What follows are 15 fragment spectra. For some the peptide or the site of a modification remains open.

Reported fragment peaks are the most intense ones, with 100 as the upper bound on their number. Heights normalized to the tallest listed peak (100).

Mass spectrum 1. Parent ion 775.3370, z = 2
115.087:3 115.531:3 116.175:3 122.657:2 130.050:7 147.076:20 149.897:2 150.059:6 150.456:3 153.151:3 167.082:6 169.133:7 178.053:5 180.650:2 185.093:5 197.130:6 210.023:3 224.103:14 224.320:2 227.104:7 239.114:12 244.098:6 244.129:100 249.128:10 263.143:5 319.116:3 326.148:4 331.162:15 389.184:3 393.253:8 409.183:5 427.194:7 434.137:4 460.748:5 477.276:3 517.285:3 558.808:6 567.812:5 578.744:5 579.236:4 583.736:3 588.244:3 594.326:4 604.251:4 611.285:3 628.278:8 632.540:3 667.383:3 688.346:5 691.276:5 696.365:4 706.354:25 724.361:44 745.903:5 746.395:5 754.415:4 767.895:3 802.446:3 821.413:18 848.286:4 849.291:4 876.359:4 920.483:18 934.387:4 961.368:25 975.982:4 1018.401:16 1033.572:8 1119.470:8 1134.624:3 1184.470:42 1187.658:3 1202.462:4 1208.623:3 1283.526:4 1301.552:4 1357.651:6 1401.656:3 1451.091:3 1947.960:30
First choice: SMDHFDDIGPSVVM
Reliability: 85%
Runners-up: none found
Modified residues: none
Species: Homo sapiens
Residues the ladder does not order: S1-D7, P10-S11
Interpreted peaks: 150.059 (y1), 249.128 (y2), 848.286 (b7), 961.368 (b8), 1018.401 (b9), 1184.470 (b11-H2O), 1202.462 (b11), 1283.526 (b12-H2O), 1301.552 (b12)

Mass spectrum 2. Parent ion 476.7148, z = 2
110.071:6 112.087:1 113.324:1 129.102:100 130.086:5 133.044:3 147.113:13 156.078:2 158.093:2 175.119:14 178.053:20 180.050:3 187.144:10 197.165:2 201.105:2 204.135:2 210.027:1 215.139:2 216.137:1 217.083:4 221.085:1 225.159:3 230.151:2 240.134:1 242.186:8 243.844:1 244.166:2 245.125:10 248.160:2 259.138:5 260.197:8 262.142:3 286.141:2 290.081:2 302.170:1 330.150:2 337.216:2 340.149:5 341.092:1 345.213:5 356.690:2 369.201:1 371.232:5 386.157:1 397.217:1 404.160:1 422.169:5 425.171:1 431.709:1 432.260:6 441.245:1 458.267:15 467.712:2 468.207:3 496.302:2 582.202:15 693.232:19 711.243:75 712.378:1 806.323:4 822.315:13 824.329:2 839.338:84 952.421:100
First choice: LKEC(+57.02)C(+57.02)DK
Reliability: 99%
Runners-up: none found
Modified residues: carbamidomethylation on C4 and carbamidomethylation on C5
Species: Bos taurus
Residues the ladder does not order: none
Interpreted peaks: 129.102 (y1-H2O), 130.086 (y1-NH3), 133.044 (imm C(cam)), 147.113 (y1), 225.159 (b2-NH3), 242.186 (b2), 262.142 (y2), 290.081 (EC(+57.02) internal), 371.232 (b3), 404.160 (y3-H2O), 422.169 (y3), 467.712 (precursor-H2O++), 468.207 (precursor-NH3++), 582.202 (y4), 693.232 (y5-H2O), 711.243 (y5), 806.323 (b6), 822.315 (y6-NH3), 839.338 (y6), 952.421 (precursor)

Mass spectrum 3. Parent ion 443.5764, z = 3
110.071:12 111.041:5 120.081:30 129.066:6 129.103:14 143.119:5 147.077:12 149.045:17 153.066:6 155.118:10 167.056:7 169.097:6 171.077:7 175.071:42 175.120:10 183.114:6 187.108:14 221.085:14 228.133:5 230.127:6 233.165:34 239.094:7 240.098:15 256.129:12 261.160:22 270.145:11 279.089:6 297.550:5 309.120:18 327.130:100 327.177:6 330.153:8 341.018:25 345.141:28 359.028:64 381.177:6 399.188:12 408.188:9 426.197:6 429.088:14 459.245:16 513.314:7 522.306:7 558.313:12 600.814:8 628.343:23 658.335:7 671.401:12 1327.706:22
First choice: KPSDVMLVHFR
Reliability: 85%
Runners-up: none found
Modified residues: none
Species: Homo sapiens
Residues the ladder does not order: P2-M6, H9-F10
Interpreted peaks: 110.071 (imm H), 120.081 (imm F), 175.120 (y1), 230.127 (y3++), 459.245 (y3), 558.313 (y4), 600.814 (y10++), 658.335 (b6), 671.401 (y5)

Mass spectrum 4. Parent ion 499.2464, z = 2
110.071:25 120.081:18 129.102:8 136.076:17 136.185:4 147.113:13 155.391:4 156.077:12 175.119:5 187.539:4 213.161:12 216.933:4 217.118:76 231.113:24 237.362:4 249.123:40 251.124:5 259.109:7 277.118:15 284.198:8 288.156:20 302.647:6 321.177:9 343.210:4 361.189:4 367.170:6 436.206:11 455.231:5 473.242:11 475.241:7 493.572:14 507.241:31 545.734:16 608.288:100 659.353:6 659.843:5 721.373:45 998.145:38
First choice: EFITADSSK
Reliability: 99%
Runners-up: none found
Modified residues: none
Species: Homo sapiens
Residues the ladder does not order: E1-F2
Interpreted peaks: 120.081 (imm F), 129.102 (y1-H2O), 147.113 (y1), 217.118 (y2-NH3), 249.123 (a2), 259.109 (b2-H2O), 277.118 (b2), 321.177 (y3), 361.189 (y7++), 436.206 (y4), 473.242 (b4-H2O), 507.241 (y5), 608.288 (y6), 721.373 (y7)

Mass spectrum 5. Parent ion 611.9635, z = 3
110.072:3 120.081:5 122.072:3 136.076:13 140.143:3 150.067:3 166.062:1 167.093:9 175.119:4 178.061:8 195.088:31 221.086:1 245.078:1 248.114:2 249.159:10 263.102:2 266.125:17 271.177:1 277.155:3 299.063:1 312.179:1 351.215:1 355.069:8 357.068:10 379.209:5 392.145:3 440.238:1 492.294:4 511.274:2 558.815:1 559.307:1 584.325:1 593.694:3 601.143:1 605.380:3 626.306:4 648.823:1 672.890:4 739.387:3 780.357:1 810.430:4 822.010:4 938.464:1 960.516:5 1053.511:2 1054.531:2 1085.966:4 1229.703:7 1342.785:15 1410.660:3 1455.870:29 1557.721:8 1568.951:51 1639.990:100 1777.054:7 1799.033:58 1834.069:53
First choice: YLFDEIDQALDAQHR
Reliability: 90%
Runners-up: none found
Modified residues: none
Species: Homo sapiens
Residues the ladder does not order: Y1-L2, D4-I6, D7-Q8
Interpreted peaks: 110.072 (imm H), 120.081 (imm F), 136.076 (imm Y), 175.119 (y1), 249.159 (a2), 277.155 (b2), 312.179 (y2), 440.238 (y3), 511.274 (y4), 626.306 (y5), 739.387 (y6), 810.430 (y7), 1053.511 (y9), 1410.660 (y12), 1557.721 (y13)

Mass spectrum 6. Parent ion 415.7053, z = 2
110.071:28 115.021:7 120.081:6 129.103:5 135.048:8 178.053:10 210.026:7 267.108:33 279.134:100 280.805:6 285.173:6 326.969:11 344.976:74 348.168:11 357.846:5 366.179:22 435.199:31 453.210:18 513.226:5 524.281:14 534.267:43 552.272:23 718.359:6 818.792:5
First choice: HEVSVPY
Reliability: 95%
Runners-up: none found
Modified residues: none
Species: Homo sapiens
Residues the ladder does not order: H1-E2, P6-Y7
Interpreted peaks: 110.071 (imm H), 267.108 (b2), 279.134 (y2), 348.168 (b3-H2O), 366.179 (b3), 435.199 (b4-H2O), 453.210 (b4), 524.281 (a5), 534.267 (b5-H2O), 552.272 (b5)

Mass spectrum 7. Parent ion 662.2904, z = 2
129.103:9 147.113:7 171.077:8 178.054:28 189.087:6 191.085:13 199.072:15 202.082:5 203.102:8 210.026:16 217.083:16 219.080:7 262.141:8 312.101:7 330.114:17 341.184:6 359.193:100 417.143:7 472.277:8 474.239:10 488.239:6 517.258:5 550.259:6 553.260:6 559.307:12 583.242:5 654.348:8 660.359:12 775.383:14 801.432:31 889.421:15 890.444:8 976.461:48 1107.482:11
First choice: ESMSNDTSLPDK
Reliability: 99%
Runners-up: none found
Modified residues: none
Species: Homo sapiens
Residues the ladder does not order: E1-S2
Interpreted peaks: 129.103 (y1-H2O), 147.113 (y1), 189.087 (a2), 191.085 (SM-CO internal), 199.072 (b2-H2O), 202.082 (SN internal), 217.083 (b2), 219.080 (SM internal), 262.141 (y2), 330.114 (b3-H2O), 341.184 (y3-H2O), 359.193 (y3), 417.143 (b4-H2O), 472.277 (y4), 559.307 (y5), 660.359 (y6), 775.383 (y7), 889.421 (y8), 976.461 (y9), 1107.482 (y10)

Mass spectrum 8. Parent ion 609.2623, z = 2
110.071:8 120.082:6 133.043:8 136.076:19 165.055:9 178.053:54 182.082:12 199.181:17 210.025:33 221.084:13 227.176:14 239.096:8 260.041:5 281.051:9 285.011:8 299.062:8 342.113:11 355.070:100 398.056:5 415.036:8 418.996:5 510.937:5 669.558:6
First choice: LIMSDTGGTC(+57.02)Y
Reliability: 80%
Runners-up: none found
Interpreted peaks: 133.043 (imm C(cam)), 136.076 (imm Y), 182.082 (y1), 199.181 (a2), 227.176 (b2), 342.113 (y2)

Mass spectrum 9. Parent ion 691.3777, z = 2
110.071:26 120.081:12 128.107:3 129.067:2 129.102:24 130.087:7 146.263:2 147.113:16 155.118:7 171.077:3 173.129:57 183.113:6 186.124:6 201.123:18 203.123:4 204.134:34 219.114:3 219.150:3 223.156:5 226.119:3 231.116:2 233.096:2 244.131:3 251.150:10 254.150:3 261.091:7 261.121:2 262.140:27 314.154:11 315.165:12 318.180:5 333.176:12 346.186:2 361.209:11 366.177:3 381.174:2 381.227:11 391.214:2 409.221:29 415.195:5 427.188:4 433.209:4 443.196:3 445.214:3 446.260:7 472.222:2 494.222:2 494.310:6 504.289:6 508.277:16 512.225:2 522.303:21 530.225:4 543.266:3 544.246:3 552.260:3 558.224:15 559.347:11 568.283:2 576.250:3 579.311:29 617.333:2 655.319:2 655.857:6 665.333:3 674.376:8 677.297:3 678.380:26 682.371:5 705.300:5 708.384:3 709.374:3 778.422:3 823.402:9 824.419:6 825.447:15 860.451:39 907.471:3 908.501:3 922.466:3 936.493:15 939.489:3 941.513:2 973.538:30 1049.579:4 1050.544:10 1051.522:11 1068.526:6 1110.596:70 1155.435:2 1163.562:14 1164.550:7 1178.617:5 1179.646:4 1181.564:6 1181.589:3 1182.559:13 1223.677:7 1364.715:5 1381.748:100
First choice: ASIHLWDLLEGK
Reliability: 99%
Runners-up: none found
Modified residues: none
Species: Homo sapiens
Residues the ladder does not order: none
Interpreted peaks: 110.071 (imm H), 129.102 (y1-H2O), 130.087 (y1-NH3), 147.113 (y1), 186.124 (y2-H2O), 204.134 (y2), 254.150 (b3-H2O), 315.165 (y3-H2O), 333.176 (y3), 381.227 (a4), 391.214 (b4-H2O), 409.221 (b4), 415.195 (LWD internal), 446.260 (y4), 494.310 (a5), 504.289 (b5-H2O), 522.303 (b5), 552.260 (HLWD internal), 559.347 (y5), 655.857 (y11++), 674.376 (y6), 682.371 (precursor-H2O++), 708.384 (b6), 823.402 (b7), 860.451 (y7), 908.501 (a8), 936.493 (b8), 973.538 (y8), 1049.579 (b9), 1110.596 (y9), 1178.617 (b10), 1223.677 (y10), 1381.748 (precursor)

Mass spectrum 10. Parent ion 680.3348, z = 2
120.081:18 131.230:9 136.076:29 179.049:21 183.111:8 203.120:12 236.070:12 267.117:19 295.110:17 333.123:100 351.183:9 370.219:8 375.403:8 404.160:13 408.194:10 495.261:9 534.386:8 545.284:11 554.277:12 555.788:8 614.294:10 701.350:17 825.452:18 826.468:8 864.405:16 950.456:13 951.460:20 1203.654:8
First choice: TTPPSVYPLAPGC(+57.02)
Reliability: 90%
Runners-up: none found
Modified residues: carbamidomethylation on C13
Residues the ladder does not order: T1-Y7, P8-L9
Interpreted peaks: 136.076 (imm Y), 179.049 (y1), 236.070 (y2), 333.123 (y3), 404.160 (y4), 614.294 (y6)

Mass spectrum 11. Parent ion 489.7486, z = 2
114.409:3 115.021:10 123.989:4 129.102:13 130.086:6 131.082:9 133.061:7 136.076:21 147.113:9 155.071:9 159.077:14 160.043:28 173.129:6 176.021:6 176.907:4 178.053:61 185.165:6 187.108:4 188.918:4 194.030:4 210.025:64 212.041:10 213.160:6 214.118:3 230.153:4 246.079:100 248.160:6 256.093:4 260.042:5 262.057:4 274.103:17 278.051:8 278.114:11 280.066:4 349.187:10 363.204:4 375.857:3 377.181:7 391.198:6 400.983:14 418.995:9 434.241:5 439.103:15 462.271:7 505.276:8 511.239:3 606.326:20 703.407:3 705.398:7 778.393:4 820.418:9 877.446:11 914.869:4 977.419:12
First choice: TGDVTAWTK
Reliability: 99%
Runners-up: none found
Modified residues: none
Species: Homo sapiens
Residues the ladder does not order: none
Interpreted peaks: 129.102 (y1-H2O), 130.086 (y1-NH3), 131.082 (a2), 147.113 (y1), 159.077 (b2), 230.153 (y2-H2O), 248.160 (y2), 256.093 (b3-H2O), 274.103 (b3), 434.241 (y3), 505.276 (y4), 606.326 (y5), 705.398 (y6), 820.418 (y7), 877.446 (y8)

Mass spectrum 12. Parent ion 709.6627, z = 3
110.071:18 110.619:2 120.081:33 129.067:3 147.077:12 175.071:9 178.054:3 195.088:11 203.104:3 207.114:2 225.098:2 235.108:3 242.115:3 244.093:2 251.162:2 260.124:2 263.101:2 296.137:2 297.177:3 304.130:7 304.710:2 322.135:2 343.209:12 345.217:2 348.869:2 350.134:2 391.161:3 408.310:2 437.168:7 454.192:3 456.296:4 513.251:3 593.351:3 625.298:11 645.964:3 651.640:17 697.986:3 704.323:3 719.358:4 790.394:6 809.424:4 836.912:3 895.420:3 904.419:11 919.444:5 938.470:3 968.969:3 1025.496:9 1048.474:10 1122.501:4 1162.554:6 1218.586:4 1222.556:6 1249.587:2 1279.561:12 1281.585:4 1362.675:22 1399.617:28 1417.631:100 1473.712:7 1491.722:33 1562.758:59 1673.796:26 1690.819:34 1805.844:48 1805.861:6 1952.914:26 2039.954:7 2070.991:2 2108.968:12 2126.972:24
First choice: SSFDQAEISHSESEHLPAR
Reliability: 99%
Runners-up: none found
Modified residues: none
Species: Homo sapiens
Residues the ladder does not order: S13-E14, P17-R19
Interpreted peaks: 110.071 (imm H), 120.081 (imm F), 147.077 (a2), 175.071 (b2), 207.114 (SF-CO internal), 225.098 (SH internal), 235.108 (SF internal), 244.093 (DQ internal), 263.101 (FD internal), 297.177 (y5++), 304.130 (b3-H2O), 322.135 (b3), 343.209 (y3), 350.134 (SFD internal), 391.161 (FDQ internal), 437.168 (b4), 456.296 (y4), 513.251 (y9++), 593.351 (y5), 625.298 (y11++), 651.640 (y17+++), 809.424 (y7), 836.912 (y15-H2O++), 938.470 (y8), 1025.496 (y9), 1162.554 (y10), 1249.587 (y11), 1362.675 (y12), 1473.712 (y13-H2O), 1491.722 (y13), 1562.758 (y14), 1673.796 (y15-NH3), 1690.819 (y15), 1805.844 (y16), 1952.914 (y17), 2039.954 (y18), 2126.972 (precursor)

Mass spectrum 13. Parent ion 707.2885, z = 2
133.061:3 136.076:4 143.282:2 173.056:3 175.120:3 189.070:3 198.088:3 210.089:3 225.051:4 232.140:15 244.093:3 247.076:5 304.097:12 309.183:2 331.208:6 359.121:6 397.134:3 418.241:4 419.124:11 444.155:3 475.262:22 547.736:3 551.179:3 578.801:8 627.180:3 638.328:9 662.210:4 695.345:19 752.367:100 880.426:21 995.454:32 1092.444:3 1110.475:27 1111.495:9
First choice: DGMDN(+0.98)QGGYGSVGR
Reliability: 99%
Runners-up: none found
Modified residues: deamidation on N5
Species: Homo sapiens
Residues the ladder does not order: D1-G2
Interpreted peaks: 136.076 (imm Y), 173.056 (b2), 175.120 (y1), 189.070 (GM internal), 232.140 (y2), 244.093 (N(+0.98)Q internal), 247.076 (MD internal), 304.097 (b3), 331.208 (y3), 359.121 (DN(+0.98)Q internal), 418.241 (y4), 419.124 (b4), 475.262 (y5), 638.328 (y6), 662.210 (b6), 695.345 (y7), 752.367 (y8), 880.426 (y9), 995.454 (y10), 1110.475 (y11)

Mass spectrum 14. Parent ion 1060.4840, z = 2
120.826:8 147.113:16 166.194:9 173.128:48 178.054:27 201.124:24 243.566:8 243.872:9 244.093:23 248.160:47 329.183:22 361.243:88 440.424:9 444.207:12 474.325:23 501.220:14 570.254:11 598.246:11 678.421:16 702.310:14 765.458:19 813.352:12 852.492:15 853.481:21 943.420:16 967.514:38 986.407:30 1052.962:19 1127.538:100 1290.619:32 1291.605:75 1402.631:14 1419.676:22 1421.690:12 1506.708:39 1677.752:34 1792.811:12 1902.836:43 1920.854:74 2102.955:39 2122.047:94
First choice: SIQDGNSQYC(+57.02)DSSGFILTK
Reliability: 99%
Runners-up: none found
Modified residues: carbamidomethylation on C10
Species: Homo sapiens
Residues the ladder does not order: S1-I2, G5-S7, G14-F15
Interpreted peaks: 147.113 (y1), 173.128 (a2), 201.124 (b2), 244.093 (QD internal), 248.160 (y2), 329.183 (b3), 361.243 (y3), 444.207 (b4), 474.325 (y4), 598.246 (b6-NH3), 678.421 (y6), 702.310 (b7), 765.458 (y7), 813.352 (b8-NH3), 852.492 (y8), 967.514 (y9), 1127.538 (y10), 1290.619 (y11), 1902.836 (y17-NH3)

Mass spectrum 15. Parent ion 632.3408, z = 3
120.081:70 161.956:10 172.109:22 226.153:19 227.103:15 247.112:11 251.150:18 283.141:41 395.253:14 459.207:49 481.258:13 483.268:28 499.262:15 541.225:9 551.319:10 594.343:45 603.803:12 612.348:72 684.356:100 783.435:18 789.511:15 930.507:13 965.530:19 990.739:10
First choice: HIFTIPGQAFVPKPEVD
Reliability: 90%
Runners-up: none found
Modified residues: none
Species: Homo sapiens
Residues the ladder does not order: H1-I2, F3-T4, P6-A9, P12-K13, P14-D17
Interpreted peaks: 120.081 (imm F), 226.153 (PK internal), 227.103 (PE internal), 251.150 (b2), 283.141 (PGQ internal), 459.207 (y4), 481.258 (b4-H2O), 483.268 (b9++), 499.262 (b4), 551.319 (PKPEV internal), 594.343 (b5-H2O), 612.348 (b5), 684.356 (y6), 783.435 (y7), 930.507 (y8), 965.530 (b9)

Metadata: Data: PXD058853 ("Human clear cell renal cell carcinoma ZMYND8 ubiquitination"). The sample derives from Homo sapiens. The study asks how the ubiquitin ligase adaptor SPOP modifies ZMYND8 in clear cell renal cell carcinoma and drives mTOR inhibitor resistance. For this dataset, tagged ZMYND8 was co-expressed with ubiquitin and SPOP in 293T cells and immunopurified (anti-HA or anti-Flag) to map ubiquitination sites. The protease here was trypsin. Recorded on LTQ Orbitrap Elite. Fragments with a clear isotope pattern were recalculated as singly charged ions.